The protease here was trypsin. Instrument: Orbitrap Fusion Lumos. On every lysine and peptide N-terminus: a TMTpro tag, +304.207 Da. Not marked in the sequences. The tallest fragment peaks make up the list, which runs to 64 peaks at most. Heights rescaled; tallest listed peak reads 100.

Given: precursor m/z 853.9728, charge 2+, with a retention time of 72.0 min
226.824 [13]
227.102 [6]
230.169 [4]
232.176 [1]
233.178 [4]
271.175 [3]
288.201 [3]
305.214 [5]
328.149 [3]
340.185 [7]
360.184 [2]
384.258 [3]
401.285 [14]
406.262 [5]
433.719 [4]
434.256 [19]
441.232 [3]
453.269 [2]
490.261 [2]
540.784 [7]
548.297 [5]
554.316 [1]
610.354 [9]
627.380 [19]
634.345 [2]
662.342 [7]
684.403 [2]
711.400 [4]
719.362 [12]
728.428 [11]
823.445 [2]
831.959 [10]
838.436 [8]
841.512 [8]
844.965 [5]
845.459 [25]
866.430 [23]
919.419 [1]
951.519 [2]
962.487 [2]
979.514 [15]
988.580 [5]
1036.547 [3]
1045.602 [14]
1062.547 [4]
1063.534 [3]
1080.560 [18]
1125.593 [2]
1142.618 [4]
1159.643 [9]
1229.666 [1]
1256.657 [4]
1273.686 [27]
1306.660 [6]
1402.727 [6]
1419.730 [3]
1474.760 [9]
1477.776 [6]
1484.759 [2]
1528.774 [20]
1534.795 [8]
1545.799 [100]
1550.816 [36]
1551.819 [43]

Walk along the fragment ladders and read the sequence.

The precursor ion (m/z 853.9728, charge 2+) has a neutral mass of 1705.931 Da.

y series from the C-terminal end, starting value H2O + H+ (19.018):
y2 288.201: +269.183 = a gap that fits L/I + R (order open)
y3 401.285: +113.084 = L/I
y5 627.380: +226.095 = a gap that fits E + P (order open)
y6 728.428: +101.048 = T
y7 841.512: +113.084 = L/I
y8 988.580: +147.068 = F
y9 1045.602: +57.022 = G
y10 1159.643: +114.041 = N
y11 1273.686: +114.043 = N
Remaining mass between the last y ion and MH+: 433.25 = E with the terminal +304.21

From the N-terminus, the b series, with one proton (1.007) as its origin:
b1 434.256: +433.249 = E with the terminal +304.21
b2 548.297: +114.041 = N
b3 662.342: +114.045 = N
b4 719.362: +57.020 = G
b5 866.430: +147.068 = F
b6 979.514: +113.084 = L/I
b7 1080.560: +101.046 = T
b9 1306.660: +226.100 = a gap that fits E + P (order open)
b10 1419.730: +113.070 = L/I
Spacing between the final b ion and MH+ minus water: 269.20 = a gap that fits L/I + R (order open)

These singly charged ions give only part of the sequence: ENNGFLT[226.100 Da]L[269.183 Da]. L is written for L/I.

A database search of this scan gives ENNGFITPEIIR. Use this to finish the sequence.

The gap of 226.100 is PE, calculated 226.095.
The gap of 269.183 is IR, calculated 269.185.
Its calculated mass is 1705.932 Da, and the precursor gives 1705.931.

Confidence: 99%
Peak labels: internal PE = 227.102, y2-NH3+ = 271.175, y2+ = 288.201, cleaved tag = 305.214, internal TPE = 328.149, internal PEI = 340.185, y3-NH3+ = 384.258, y3+ = 401.285, a1+ = 406.262, b1+ = 434.256, internal ITPE = 441.232, internal PEII = 453.269, b2+ = 548.297, y5-NH3+ = 610.354, y5+ = 627.380, a3+ = 634.345, b3+ = 662.342, y6-NH3+ = 711.400, b4+ = 719.362, y6+ = 728.428, a5+ = 838.436, y7+ = 841.512, p-H2O++ = 844.965, p-NH3++ = 845.459, b5+ = 866.430, a6+ = 951.519, b6-NH3+ = 962.487, b6+ = 979.514, y8+ = 988.580, y9+ = 1045.602, b7-H2O+ = 1062.547, b7-NH3+ = 1063.534, b7+ = 1080.560, y10-NH3+ = 1142.618, y10+ = 1159.643, y11-NH3+ = 1256.657, y11+ = 1273.686, b9+ = 1306.660, b10+ = 1419.730